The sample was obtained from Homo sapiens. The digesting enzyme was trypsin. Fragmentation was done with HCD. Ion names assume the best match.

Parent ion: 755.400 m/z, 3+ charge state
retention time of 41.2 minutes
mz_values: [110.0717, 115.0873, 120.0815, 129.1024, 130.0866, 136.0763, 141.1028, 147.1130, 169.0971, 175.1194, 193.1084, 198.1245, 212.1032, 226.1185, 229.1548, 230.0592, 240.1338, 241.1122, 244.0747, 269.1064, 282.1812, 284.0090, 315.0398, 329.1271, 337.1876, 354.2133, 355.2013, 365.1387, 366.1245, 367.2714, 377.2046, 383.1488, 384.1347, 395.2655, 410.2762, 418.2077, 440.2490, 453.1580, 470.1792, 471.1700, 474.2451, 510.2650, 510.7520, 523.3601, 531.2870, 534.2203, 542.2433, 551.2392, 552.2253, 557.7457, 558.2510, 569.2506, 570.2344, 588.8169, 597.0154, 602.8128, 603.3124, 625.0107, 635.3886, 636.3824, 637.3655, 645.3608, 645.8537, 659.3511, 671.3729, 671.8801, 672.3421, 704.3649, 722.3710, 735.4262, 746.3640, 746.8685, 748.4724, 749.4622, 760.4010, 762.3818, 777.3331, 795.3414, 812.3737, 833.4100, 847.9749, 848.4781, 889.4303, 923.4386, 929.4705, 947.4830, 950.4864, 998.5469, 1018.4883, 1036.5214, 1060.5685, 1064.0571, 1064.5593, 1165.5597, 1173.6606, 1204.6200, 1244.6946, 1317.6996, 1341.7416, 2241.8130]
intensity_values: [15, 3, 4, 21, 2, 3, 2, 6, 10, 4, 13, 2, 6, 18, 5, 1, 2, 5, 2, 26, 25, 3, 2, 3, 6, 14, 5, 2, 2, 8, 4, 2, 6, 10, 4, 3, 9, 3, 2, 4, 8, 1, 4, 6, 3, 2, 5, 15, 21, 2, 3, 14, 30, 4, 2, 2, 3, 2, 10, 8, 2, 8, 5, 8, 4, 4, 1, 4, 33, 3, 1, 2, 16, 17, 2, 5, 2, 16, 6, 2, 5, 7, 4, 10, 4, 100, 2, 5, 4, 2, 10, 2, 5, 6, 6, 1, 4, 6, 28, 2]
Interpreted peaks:
y(1) 147.1130
y(3) 377.2046
y(6) 722.3710
y(8) 947.4830
y(8) 2+ 474.2451
y(9) 1060.5685
y(10) 1173.6606
y(11) 1244.6946
y(12) 1341.7416
y(12) 2+ 671.3729
y(13) 2+ 735.4262
y(15) 2+ 847.9749
y(18) 2+ 998.5469
y(19) 2+ 1064.0571
b(2) 269.1064
b(3) 384.1347
b(4) 471.1700
b(5) 570.2344
b(7) 795.3414
b(8) 923.4386
b(9) 2+ 510.7520
b(11) 1204.6200
b(11) 2+ 602.8128
b(12) 1317.6996
b(12) 2+ 659.3511
y(1)-H2O 129.1024
y(1)-NH3 130.0866
y(6)-H2O 704.3649
y(7)-NH3 833.4100
y(8)-H2O 929.4705
b(3)-H2O 366.1245
b(4)-H2O 453.1580
b(5)-H2O 552.2253
b(7)-H2O 777.3331
a(2) 241.1122
a(5) 542.2433
int. PA-CO 141.1028
int. PA 169.0971
int. PQ-CO 198.1245
int. PQ 226.1185
int. PAL 282.1812
int. PQK 354.2133
int. PALI 395.2655
int. KPAL 410.2762
int. PQKPAL 635.3886
imm H 110.0717
imm F 120.0815
y(12) 2+ isotope 671.8801
y(15) 2+ isotope 848.4781
Best hit: HMN(+0.98)SVPQKPALIPQPTFTEK (toss-up); alternatively HMNSVPQ(+0.98)KPALIPQPTFTEK (toss-up)
Organism: Homo sapiens